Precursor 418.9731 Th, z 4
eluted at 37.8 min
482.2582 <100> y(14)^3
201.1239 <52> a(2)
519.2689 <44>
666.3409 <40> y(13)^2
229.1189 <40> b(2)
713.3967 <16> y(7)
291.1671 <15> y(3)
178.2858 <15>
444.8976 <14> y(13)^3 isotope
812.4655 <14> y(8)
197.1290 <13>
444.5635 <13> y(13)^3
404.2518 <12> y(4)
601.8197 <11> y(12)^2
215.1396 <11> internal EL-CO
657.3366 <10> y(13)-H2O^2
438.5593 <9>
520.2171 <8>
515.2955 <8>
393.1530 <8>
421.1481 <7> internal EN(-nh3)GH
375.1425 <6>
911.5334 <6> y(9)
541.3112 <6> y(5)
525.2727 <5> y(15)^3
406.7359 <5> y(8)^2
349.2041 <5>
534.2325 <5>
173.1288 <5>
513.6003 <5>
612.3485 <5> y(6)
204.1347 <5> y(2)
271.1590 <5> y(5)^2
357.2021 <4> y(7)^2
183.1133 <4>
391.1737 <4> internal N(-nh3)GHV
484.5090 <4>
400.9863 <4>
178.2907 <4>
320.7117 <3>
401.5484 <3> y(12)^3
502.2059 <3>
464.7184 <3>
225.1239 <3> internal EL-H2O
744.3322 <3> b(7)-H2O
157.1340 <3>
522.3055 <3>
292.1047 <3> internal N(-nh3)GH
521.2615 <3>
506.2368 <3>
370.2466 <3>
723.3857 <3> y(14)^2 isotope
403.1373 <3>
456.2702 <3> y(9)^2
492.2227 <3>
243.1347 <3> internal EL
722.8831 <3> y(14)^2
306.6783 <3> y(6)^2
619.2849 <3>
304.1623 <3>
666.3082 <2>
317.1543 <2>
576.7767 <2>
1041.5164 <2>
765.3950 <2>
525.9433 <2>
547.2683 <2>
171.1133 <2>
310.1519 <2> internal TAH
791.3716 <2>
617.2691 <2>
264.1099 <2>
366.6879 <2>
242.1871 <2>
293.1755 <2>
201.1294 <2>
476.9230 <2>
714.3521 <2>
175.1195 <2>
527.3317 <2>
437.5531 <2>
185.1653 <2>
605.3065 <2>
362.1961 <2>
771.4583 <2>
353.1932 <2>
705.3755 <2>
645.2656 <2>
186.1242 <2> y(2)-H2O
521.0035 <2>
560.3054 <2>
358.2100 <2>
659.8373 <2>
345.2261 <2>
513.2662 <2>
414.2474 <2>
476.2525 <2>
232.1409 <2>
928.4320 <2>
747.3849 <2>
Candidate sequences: {"VELEN(-nh3)GHVVTAHISGK": "70%", "something else": "30%"}
Precursor neutral mass: 1671.863 Da

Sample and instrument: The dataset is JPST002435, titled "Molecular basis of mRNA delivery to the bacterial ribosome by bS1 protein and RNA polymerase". Source species: Escherichia coli. Conditions of this sample: fraction: peptide SEC fraction 10. Protease used: trypsin. The instrument in this experiment was Orbitrap Fusion Lumos; ions were fragmented by HCD.